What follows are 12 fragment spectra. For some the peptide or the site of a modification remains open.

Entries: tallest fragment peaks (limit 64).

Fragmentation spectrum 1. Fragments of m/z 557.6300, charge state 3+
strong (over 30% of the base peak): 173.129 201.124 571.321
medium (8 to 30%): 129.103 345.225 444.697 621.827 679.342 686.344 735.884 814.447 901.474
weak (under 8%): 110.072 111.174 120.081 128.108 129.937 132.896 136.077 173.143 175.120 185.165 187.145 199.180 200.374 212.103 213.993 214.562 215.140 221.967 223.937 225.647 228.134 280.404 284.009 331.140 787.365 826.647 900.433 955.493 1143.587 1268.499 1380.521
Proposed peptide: SLIDVNQSKDPEGLR 99%
Calculated monoisotopic mass: 1669.8635 Da
Mass error: +2.8 ppm
Matched intensity: 68%
Bonds covered: 10 of 14
Order taken from the database: S1-L2, N6-Q7, P11-E12, G13-L14
Peak assignments: a2 (173.13) | y1 (175.12) | b2 (201.12) | y3 (345.23) | y5 (571.32) | y11++ (621.83) | y12++ (679.34) | y6 (686.34) | y13++ (735.88) | y7 (814.45) | y8 (901.47) | y10 (1143.59)

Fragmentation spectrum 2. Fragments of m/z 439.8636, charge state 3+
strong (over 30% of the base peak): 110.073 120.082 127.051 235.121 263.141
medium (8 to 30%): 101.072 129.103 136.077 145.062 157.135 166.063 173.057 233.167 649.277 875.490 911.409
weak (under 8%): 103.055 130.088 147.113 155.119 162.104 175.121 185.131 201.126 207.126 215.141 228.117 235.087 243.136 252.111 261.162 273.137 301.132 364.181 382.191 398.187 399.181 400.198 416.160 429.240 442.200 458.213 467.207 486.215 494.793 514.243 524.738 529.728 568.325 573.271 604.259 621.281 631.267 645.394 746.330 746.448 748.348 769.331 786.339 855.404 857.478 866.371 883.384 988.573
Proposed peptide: GDPHYSFNHPF 99%
Calculated monoisotopic mass: 1316.5574 Da
Mass error: +8.7 ppm
Matched intensity: 36%
Bonds covered: 7 of 10
Order taken from the database: G1-D2, S6-F7, P10-F11
Peak assignments: immonium H (110.07) | immonium F (120.08) | immonium Y (136.08) | a2 (145.06) | b2 (173.06) | y2 (263.14) | y3-H2O (382.19) | internal PHY (398.19) | internal FNH (399.18) | y3 (400.20) | internal SFNH (486.22) | y4 (514.24) | y8++ (524.74) | y9++ (573.27) | internal PHYSFN (746.33) | y6 (748.35) | b7-H2O (786.34) | y7 (911.41)

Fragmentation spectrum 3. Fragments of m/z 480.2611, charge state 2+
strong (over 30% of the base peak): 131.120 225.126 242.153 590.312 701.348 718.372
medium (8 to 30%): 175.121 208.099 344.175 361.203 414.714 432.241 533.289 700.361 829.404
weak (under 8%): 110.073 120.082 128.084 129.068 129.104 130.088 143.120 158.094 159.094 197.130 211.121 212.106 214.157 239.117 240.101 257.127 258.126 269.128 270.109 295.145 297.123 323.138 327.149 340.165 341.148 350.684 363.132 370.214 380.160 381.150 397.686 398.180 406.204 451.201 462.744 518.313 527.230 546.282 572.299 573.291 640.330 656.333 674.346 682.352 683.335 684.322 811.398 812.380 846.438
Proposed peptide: LQQGTAWR 99%
Calculated monoisotopic mass: 958.4985 Da
Mass error: +9.6 ppm
Matched intensity: 73%
Bonds covered: 7 of 7
Order taken from the database: none
Peak assignments: y1-NH3 (158.09) | immonium W (159.09) | y1 (175.12) | a2 (214.16) | b2-NH3 (225.13) | b2 (242.15) | internal QQ (257.13) | internal AW (258.13) | y2-NH3 (344.18) | y6-H2O++ (350.68) | y2 (361.20) | b3 (370.21) | y7-H2O++ (414.71) | y3 (432.24) | y4 (533.29) | y5-H2O (572.30) | y5-NH3 (573.29) | y5 (590.31) | y6-H2O (700.36) | y6-NH3 (701.35) | y6 (718.37) | y7-NH3 (829.40) | y7 (846.44)

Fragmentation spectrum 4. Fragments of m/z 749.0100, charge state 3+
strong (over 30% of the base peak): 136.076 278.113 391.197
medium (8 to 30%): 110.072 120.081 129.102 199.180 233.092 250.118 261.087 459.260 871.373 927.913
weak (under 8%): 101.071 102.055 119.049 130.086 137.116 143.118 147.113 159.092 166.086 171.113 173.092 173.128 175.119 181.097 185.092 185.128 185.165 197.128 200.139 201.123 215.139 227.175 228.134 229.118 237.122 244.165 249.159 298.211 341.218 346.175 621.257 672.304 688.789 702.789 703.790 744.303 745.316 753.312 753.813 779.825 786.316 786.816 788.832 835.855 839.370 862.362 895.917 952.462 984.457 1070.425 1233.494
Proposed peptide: YNLIAVSNHYGGM[Oxidation]GGGHYTAF 90%
Calculated monoisotopic mass: 2244.0058 Da
Mass error: +1.0 ppm
Matched intensity: 72%
Bonds covered: 9 of 20
Order taken from the database: Y1-N2, S7-H9, G11-T19
Peak assignments: immonium H (110.07) | immonium F (120.08) | immonium Y (136.08) | internal AV-CO (143.12) | y1 (166.09) | internal AV (171.11) | internal TA (173.09) | internal IA (185.13) | internal LI-CO (199.18) | internal NL-CO (200.14) | internal LI (227.18) | internal NL (228.13) | y2 (237.12) | a2 (250.12) | b2-NH3 (261.09) | b2 (278.11) | internal LIA (298.21) | internal NLI (341.22) | b3 (391.20) | y15++ (786.32) | y15++ M+1 (786.82) | y16++ (835.86) | y17-CH4SO++ (839.37) | y17-H2O++ (862.36) | y17++ (871.37) | y18-CH4SO++ (895.92) | y18++ (927.91) | y19-CH4SO++ (952.46) | y19++ (984.46) | y11 (1070.43) | y12 (1233.49)

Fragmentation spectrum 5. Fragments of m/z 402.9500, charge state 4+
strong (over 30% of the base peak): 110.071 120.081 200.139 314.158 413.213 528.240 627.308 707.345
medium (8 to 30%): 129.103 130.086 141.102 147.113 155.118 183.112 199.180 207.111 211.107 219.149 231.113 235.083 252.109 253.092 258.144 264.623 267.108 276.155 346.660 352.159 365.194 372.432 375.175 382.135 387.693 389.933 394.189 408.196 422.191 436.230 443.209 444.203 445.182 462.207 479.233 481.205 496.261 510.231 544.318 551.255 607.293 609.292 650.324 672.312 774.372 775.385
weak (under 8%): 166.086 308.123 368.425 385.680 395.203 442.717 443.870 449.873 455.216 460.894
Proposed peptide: NLNHLN[Deamidated]QFVDHEK 80%; or NLNHLNQ[Deamidated]FVDHEK 10%
Peak assignments for the leading candidate: immonium H (110.07) | immonium F (120.08) | y1-H2O (129.10) | y1-NH3 (130.09) | y1 (147.11) | a2 (200.14) | y3++ (207.11) | b2-NH3 (211.11) | b4-H2O++ (231.11) | internal NH (252.11) | internal DH (253.09) | y2-H2O (258.14) | y4++ (264.62) | internal HE (267.11) | y2 (276.16) | y5++ (314.16) | internal VDH (352.16) | internal LNH (365.19) | internal DHE (382.14) | y6++ (387.69) | y3-H2O (395.20) | y3 (413.21) | y7-H2O++ (442.72) | y7-NH3++ (443.21) | b4-NH3 (462.21) | b4 (479.23) | internal VDHE (481.21) | y4-H2O (510.23) | y4 (528.24) | y5-H2O (609.29) | y5 (627.31) | b6 (707.35) | y6 (774.37)

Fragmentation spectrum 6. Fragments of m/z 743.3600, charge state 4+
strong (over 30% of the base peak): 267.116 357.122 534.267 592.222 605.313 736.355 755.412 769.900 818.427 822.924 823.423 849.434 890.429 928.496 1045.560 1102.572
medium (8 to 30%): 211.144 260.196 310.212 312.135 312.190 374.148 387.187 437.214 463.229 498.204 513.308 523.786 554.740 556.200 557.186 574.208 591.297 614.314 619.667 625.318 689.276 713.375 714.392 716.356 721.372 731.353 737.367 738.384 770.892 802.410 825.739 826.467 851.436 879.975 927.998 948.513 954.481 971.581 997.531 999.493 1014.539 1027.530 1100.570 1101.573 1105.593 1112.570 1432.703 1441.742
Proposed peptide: QNEVEKQMNM[Oxidation]SPPPGNAGPVIMSIEEK 55%; or QNEVEKQM[Oxidation]NMSPPPGNAGPVIMSIEEK 30%
Peak assignments for the leading candidate: internal PVI (310.21) | internal QMN (374.15) | y3-H2O (387.19) | internal PPGNA (437.21) | internal PPPGN (463.23) | internal PPPGNA (534.27) | y5 (605.31) | y14++ (721.37) | y6 (736.36) | y15++ (769.90) | y16++ (818.43) | y7 (849.43) | y8 (948.51) | y9 (1045.56) | y10 (1102.57) | y14 (1441.74)

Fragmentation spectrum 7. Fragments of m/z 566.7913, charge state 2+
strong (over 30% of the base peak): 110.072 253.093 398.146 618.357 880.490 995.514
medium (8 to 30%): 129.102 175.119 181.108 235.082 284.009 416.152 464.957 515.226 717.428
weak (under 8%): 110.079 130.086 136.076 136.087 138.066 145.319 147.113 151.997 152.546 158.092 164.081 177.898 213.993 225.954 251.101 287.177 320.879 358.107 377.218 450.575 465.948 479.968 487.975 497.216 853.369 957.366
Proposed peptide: HDYVIQTTR 99%
Calculated monoisotopic mass: 1131.5673 Da
Mass error: +0.7 ppm
Matched intensity: 75%
Bonds covered: 6 of 8
Order taken from the database: I5-Q6
Peak assignments: immonium H (110.07) | immonium Y (136.08) | y1-NH3 (158.09) | y1 (175.12) | b2-H2O (235.08) | b2 (253.09) | y3 (377.22) | b3-H2O (398.15) | b3 (416.15) | b4-H2O (497.22) | b4 (515.23) | y5 (618.36) | y6 (717.43) | y7 (880.49) | y8 (995.51)

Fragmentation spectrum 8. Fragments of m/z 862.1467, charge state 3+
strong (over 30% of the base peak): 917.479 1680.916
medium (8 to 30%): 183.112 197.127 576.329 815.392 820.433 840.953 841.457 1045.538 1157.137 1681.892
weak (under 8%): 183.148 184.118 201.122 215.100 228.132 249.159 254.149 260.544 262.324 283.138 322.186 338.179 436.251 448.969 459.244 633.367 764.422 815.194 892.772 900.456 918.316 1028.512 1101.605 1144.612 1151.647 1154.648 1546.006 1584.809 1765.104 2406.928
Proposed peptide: LSAPVVSIHPPQLTVQPGQLAEFR 90%
Calculated monoisotopic mass: 2583.4173 Da
Mass error: +0.4 ppm
Matched intensity: 71%
Bonds covered: 8 of 23
Order taken from the database: L1-S2, P4-H9, P10-T14, G18-E22, F23-R24
Peak assignments: b2-H2O (183.11) | b2-H2O M+1 (184.12) | internal PV (197.13) | b2 (201.12) | internal VQ (228.13) | b3-H2O (254.15) | internal QPG (283.14) | y2 (322.19) | internal SIH (338.18) | internal PPQL (436.25) | y8++ (459.24) | internal PVVSIH (633.37) | y7 (820.43) | y15++ (840.95) | y15++ M+1 (841.46) | y8-NH3 (900.46) | y8 (917.48) | y9-NH3 (1028.51) | y9 (1045.54) | y10 (1144.61) | y21++ (1157.14) | y15 (1680.92)

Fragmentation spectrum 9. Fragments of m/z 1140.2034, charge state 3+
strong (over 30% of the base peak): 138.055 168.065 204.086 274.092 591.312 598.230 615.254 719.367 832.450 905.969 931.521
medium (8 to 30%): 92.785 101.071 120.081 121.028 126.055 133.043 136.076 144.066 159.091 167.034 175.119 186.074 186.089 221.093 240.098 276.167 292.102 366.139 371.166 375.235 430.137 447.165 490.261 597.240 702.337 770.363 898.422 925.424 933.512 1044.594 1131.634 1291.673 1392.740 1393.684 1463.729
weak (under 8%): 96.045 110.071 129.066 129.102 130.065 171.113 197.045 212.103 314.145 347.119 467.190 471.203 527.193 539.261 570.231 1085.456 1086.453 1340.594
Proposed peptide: MGSGNPAPGGVC[Carbamidomethyl]WLQQGQEATC[Carbamidomethyl]SLVLQTDVTR as its M+1 isotope 80%; or anything else 20%
Peak assignments: immonium Q (101.07) | immonium C(cam) (133.04) | immonium W (159.09) | y1 (175.12) | internal QG (186.09) | internal NP (212.10) | y2 (276.17) | internal QQG (314.15) | internal C[Carbamidomethyl]W (347.12) | y3 (375.24) | b5-NH3 (430.14) | b5 (447.17) | internal PGGVC[Carbamidomethyl] (471.20) | y4 (490.26) | b6-NH3 (527.19) | y5 (591.31) | b7-H2O (597.24) | b7-NH3 (598.23) | b7 (615.25) | y6-NH3 (702.34) | y6 (719.37) | y7 (832.45) | b11 (925.42) | y8 (931.52) | y9 (1044.59) | b12 (1085.46) | b12 M+1 (1086.45) | y10 (1131.63) | y11 (1291.67)

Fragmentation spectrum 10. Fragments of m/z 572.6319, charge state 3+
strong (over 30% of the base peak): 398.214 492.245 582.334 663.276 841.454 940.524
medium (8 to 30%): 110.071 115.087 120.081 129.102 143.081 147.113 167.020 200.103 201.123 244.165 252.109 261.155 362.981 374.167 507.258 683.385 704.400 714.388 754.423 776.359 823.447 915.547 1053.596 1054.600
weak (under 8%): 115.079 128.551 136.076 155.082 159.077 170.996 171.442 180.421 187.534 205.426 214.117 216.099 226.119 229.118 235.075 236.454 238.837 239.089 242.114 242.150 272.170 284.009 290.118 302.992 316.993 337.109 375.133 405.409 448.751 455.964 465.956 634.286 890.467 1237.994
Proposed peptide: AAM[Oxidation]SSAQIVSATAIHNK 99%
Calculated monoisotopic mass: 1714.8672 Da
Mass error: +3.9 ppm
Matched intensity: 65%
Bonds covered: 11 of 16
Order taken from the database: S4-Q7, A13-I14
Peak assignments: immonium H (110.07) | a2 (115.09) | y1-H2O (129.10) | b2 (143.08) | y1 (147.11) | internal SA (159.08) | internal AQ (200.10) | b3-CH4SO (226.12) | internal M[Oxidation]S (235.08) | internal QI (242.15) | internal HN (252.11) | y2 (261.16) | b3 (290.12) | internal SSAQ (374.17) | y3 (398.21) | y5 (582.33) | b7 (663.28) | y6 (683.39) | y7 (754.42) | b8 (776.36) | y8-H2O (823.45) | y8 (841.45) | y9 (940.52) | y10 (1053.60) | y10 M+1 (1054.60)

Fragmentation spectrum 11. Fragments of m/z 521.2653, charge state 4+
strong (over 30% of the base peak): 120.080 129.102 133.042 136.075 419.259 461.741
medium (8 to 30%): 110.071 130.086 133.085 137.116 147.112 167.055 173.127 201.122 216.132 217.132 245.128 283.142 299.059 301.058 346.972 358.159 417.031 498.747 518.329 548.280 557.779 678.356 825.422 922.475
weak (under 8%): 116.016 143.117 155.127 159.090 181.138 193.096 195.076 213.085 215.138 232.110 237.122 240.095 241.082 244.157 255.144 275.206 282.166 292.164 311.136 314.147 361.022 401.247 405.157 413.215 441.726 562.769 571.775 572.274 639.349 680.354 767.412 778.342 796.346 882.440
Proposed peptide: QETYKYFSLPFC[Carbamidomethyl]VGSKK 90%
Calculated monoisotopic mass: 2081.0292 Da
Mass error: +1.4 ppm
Matched intensity: 67%
Bonds covered: 7 of 16
Order taken from the database: Q1-L9, G14-S15
Peak assignments: immonium F (120.08) | y1-H2O (129.10) | y1-NH3 (130.09) | immonium C(cam) (133.04) | immonium Y (136.08) | y1 (147.11) | internal SL-CO (173.13) | internal SL (201.12) | internal SK (216.13) | internal PF-CO (217.13) | b2-H2O (240.10) | b2-NH3 (241.08) | internal PF (245.13) | y2 (275.21) | internal YF-CO (283.14) | internal YK (292.16) | internal YF (311.14) | y4-H2O (401.25) | internal PFC[Carbamidomethyl] (405.16) | y7++ (413.22) | y4 (419.26) | y8++ (461.74) | y5 (518.33) | b9-H2O++ (571.78) | b9-H2O++ M+1 (572.27) | y6 (678.36) | b6-NH3 (796.35) | y7 (825.42) | y8 (922.48)

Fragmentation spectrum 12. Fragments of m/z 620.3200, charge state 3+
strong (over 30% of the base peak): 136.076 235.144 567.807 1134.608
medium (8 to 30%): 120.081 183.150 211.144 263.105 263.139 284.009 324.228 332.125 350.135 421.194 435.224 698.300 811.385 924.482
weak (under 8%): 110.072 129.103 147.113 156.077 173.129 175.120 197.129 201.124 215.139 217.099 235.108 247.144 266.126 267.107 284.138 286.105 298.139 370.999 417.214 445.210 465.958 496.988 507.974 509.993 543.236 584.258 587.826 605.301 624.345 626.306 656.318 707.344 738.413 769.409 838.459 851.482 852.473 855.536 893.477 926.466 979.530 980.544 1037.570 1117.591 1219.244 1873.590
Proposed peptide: YVFDSIPLLINYHQH 99%
Calculated monoisotopic mass: 1857.9414 Da
Mass error: -1.7 ppm
Matched intensity: 81%
Bonds covered: 10 of 14
Order taken from the database: Y1-V2, F3-S5, P7-L8
Peak assignments: immonium H (110.07) | immonium F (120.08) | immonium Y (136.08) | y1 (156.08) | internal SI-CO (173.13) | internal IP-CO (183.15) | internal SI (201.12) | internal IP (211.14) | internal FD-CO (235.11) | a2 (235.14) | internal VF (247.14) | internal FD (263.11) | b2 (263.14) | y2-H2O (266.13) | y2-NH3 (267.11) | y2 (284.14) | internal IPL (324.23) | internal FDS-H2O (332.13) | internal FDS (350.14) | y3 (421.19) | internal NYHQ (543.24) | y9++ (567.81) | y4 (584.26) | y10++ (624.35) | y5 (698.30) | b6-H2O (707.34) | y6 (811.39) | y7 (924.48) | y9-NH3 (1117.59) | y9 (1134.61)

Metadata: Organism of origin: Homo sapiens. Dissociation method: HCD.